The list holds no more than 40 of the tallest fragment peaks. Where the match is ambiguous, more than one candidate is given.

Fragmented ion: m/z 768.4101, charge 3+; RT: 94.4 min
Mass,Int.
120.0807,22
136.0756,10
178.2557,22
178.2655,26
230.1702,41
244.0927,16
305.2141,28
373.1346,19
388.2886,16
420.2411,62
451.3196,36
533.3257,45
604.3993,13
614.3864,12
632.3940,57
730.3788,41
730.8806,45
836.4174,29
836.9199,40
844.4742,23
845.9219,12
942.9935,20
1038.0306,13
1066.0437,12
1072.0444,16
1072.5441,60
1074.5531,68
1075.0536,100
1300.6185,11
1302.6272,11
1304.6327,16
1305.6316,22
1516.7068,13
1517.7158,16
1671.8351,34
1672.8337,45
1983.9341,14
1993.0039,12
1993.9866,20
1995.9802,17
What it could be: unknown
Precursor neutral mass: 2302.208 Da

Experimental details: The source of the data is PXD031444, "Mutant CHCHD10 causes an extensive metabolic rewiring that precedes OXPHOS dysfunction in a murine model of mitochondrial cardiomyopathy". Sample species: Mus musculus. Sample conditions: material: heart. Protein cleavage by trypsin. Run on Orbitrap Fusion Lumos, fragmented with HCD.